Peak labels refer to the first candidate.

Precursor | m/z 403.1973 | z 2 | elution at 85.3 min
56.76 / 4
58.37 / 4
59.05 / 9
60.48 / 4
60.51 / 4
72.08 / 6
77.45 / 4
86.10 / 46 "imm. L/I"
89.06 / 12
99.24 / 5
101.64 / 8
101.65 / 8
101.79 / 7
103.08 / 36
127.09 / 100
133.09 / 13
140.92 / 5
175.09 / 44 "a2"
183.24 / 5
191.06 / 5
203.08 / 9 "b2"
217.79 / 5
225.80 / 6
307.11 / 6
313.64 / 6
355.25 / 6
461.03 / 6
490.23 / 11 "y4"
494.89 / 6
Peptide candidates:
1) AMIAERD [80%]
2) anything else [20%]
Neutral mass: 804.380 Da

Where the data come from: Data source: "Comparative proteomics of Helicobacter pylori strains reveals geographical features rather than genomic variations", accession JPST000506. Experimental condition: organism: Helicobacter pylori. The sample was digested using trypsin.